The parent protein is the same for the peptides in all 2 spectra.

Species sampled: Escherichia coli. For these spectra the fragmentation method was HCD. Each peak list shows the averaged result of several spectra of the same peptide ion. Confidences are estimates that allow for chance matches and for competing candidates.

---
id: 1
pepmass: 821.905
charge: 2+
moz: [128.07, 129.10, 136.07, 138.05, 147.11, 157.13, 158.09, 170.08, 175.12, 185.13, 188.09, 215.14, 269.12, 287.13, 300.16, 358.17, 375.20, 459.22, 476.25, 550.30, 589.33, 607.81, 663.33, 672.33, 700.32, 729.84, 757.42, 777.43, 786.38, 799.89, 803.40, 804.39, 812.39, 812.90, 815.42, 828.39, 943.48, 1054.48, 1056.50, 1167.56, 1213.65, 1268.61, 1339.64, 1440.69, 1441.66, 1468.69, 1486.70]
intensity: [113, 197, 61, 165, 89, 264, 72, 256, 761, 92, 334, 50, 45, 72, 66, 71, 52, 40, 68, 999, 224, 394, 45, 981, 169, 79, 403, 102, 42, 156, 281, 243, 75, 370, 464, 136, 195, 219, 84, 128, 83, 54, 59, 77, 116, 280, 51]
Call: AIDEDRQPELTAER 0.99
Peak assignments:
157.13: a2
158.09: y1-NH3
175.12: y1
185.13: b2
215.14: internal LT
287.13: y2-NH3
300.16: b3
358.17: y3-NH3
375.20: y3
459.22: y4-NH3
476.25: y4
550.30: y9²⁺
589.33: y5
607.81: y10²⁺
663.33: y11-H2O²⁺
672.33: y11²⁺
700.32: b6
729.84: y12²⁺
786.38: y13²⁺
812.90: p-H2O²⁺
815.42: y7
828.39: b7
943.48: y8
1054.48: b9
1167.56: b10
1268.61: b11
1339.64: b12
1440.69: a13
1441.66: y12-NH3
1468.69: b13

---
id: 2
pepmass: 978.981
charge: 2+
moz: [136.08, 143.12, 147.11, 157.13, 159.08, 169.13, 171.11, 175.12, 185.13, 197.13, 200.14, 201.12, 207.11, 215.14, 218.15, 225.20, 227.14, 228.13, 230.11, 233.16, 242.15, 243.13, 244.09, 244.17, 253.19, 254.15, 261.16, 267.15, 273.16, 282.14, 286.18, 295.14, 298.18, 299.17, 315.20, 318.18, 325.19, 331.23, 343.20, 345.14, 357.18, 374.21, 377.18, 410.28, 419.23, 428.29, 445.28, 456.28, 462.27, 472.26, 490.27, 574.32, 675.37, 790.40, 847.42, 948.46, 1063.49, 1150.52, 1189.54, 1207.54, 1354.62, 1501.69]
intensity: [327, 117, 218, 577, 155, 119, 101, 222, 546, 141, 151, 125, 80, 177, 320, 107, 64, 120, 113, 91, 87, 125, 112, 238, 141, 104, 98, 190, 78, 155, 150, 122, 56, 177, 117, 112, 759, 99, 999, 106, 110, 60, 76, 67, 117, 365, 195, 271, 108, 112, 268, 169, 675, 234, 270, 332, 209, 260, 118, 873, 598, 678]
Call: AITGIFFGSDTGN(+0.98)TENIAK 0.99
Peak assignments:
143.12: internal GI-CO
147.11: y1
157.13: a2
159.08: internal TG
171.11: internal GI
185.13: b2
197.13: internal IT-H2O
200.14: y2-H2O
201.12: y2-NH3
215.14: internal IT
218.15: y2
228.13: internal NI
233.16: internal IF-CO
244.09: internal EN
261.16: internal IF
267.15: internal FF-CO
286.18: b3
295.14: internal FF
299.17: internal NIA
315.20: a4
318.18: internal GIF
325.19: b4-H2O
331.23: y3
343.20: b4
345.14: internal TEN
357.18: internal ENI
419.23: internal TGIF
428.29: a5
445.28: y4
456.28: b5
574.32: y5
675.37: y6
790.40: y7
847.42: y8
948.46: y9
1063.49: y10
1150.52: y11
1189.54: y12-H2O
1207.54: y12
1354.62: y13
1501.69: y14

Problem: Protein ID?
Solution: Flavodoxin 1 (fldA, P61949).

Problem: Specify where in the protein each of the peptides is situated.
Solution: AITGIFFGSDTGNTENIAK (2-20), AIDEDRQPELTAER (143-156).

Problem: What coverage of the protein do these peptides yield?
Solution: 33 of its 176 residues (19%).